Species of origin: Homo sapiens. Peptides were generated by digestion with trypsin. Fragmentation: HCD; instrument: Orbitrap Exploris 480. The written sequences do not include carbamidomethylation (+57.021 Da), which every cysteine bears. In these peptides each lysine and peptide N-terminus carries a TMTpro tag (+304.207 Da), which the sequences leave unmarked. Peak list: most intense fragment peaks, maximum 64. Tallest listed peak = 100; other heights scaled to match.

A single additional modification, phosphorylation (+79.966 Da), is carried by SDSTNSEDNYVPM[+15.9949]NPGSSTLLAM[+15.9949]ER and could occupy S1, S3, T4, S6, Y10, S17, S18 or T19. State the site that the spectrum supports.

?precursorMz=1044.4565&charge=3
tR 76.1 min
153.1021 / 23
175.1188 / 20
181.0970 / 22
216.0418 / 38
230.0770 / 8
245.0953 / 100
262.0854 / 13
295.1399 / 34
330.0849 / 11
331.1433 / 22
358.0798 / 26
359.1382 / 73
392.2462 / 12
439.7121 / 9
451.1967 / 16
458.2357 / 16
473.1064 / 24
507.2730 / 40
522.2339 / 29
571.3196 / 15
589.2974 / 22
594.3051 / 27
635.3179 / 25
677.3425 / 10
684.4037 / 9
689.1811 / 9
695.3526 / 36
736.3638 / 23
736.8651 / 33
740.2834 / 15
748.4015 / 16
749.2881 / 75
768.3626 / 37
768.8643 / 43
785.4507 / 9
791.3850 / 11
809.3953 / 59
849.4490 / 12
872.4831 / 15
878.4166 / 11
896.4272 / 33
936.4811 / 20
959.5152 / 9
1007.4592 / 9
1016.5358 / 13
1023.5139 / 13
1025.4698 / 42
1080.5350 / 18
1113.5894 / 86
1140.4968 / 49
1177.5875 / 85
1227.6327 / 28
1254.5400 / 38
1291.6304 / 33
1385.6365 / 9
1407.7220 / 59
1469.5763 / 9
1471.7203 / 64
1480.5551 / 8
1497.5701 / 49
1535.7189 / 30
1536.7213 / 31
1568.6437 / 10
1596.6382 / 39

The position is Y10, as in SDSTNSEDNY[+79.9663]VPM[+15.9949]NPGSSTLLAM[+15.9949]ER. A modification at Y10 accounts for b7 at 1025.4698, b8 at 1140.4968 and b9 at 1254.5400, whereas one at S6 does not. The fragment evidence, b7 at 1025.4698, b8 at 1140.4968 and b9 at 1254.5400, agrees with Y10 but not with T4. b7 at 1025.4698, b8 at 1140.4968 and b9 at 1254.5400 will fit Y10 but will not fit S3.

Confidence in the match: secure
Peak annotations: 175.1188 = y1 +R; 451.1967 = y3 +M[+15.9949]E; 522.2339 = y4 +A; 635.3179 = y5 +L; 748.4015 = y6 +L; 849.4490 = y7 +T; 936.4811 = y8 +S; 1023.5139 = y9 +S; 1080.5350 = y10 +G; 1177.5875 = y11 +P; 589.2974 = y11^2+; 1291.6304 = y12 +N; 1535.7189 = y14 +PM[+15.9949]; 768.3626 = y14^2+; 392.2462 = b1 +S; 507.2730 = b2 +D; 594.3051 = b3 +S; 695.3526 = b4 +T; 809.3953 = b5 +N; 896.4272 = b6 +S; 1025.4698 = b7 +E; 1140.4968 = b8 +D; 1254.5400 = b9 +N; 1497.5701 = b10 +Y[+79.9663]; 1596.6382 = b11 +V; 458.2357 = y4-64; 571.3196 = y5-64; 684.4037 = y6-64; 785.4507 = y7-64; 872.4831 = y8-64; 959.5152 = y9-64; 1016.5358 = y10-64; 1113.5894 = y11-64; 1227.6327 = y12-64; 1471.7203 = y14-64; 736.3638 = y14-64^2+; 677.3425 = b4-18; 791.3850 = b5-18; 878.4166 = b6-18; 1007.4592 = b7-18; 1480.5551 = b10-17; 1469.5763 = a10; 1568.6437 = a11; 230.0770 = DN internal; 245.0953 = PM[+15.9949] internal; 262.0854 = M[+15.9949]N internal; 330.0849 = NY[+79.9663]-28 internal; 358.0798 = NY[+79.9663] internal; 359.1382 = PM[+15.9949]N internal; 473.1064 = DNY[+79.9663] internal; 216.0418 = imm. Y(ph); 736.8651 = y14-64^2+ iso1; 768.8643 = y14^2+ iso1; 1536.7213 = y14 iso1